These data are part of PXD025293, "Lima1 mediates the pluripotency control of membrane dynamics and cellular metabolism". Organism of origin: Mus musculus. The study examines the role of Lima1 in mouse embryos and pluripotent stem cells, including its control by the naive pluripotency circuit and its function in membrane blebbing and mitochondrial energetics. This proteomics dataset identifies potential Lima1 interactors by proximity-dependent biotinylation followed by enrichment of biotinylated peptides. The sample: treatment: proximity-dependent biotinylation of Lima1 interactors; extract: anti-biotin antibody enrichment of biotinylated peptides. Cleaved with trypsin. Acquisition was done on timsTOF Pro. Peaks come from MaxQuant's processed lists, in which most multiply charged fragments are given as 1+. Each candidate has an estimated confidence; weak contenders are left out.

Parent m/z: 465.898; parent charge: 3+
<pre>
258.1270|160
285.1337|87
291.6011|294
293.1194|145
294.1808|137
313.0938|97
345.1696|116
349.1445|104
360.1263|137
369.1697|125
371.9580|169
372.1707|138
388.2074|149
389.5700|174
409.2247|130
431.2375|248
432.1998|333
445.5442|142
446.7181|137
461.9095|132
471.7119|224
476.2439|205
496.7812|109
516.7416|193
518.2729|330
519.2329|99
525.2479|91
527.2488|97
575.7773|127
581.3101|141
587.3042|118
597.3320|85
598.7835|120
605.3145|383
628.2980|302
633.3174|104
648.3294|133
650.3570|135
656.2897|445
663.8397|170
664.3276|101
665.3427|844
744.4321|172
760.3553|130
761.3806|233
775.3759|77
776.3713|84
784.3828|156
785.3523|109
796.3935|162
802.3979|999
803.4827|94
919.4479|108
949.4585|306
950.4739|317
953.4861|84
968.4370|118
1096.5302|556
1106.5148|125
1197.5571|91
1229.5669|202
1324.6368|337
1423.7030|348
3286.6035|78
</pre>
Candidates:
- ADIFFHFSHFK | secure
Molecular formula: C70H90N16O15
Theoretical neutral mass: 1394.6772 Da
Intensity explained: 38%
Source protein: Tubulin--tyrosine ligase-like protein 12 (Ttll12, Q3UDE2)
Residues: 327-337
Precursor neutral mass: 1394.672 Da
Cleavage: one end was not made by the enzyme
Order not shown by the fragments: F10-K11
Assignments:
802.3979 → y6
665.3427 → y5
1096.5302 → y8
605.3145 → y9^2
1324.6368 → y10
432.1998 → int. FFH
518.2729 → y4
949.4585 → y7
431.2375 → y3
784.3828 → y6-H2O
294.1808 → y2
519.2329 → int. FHFS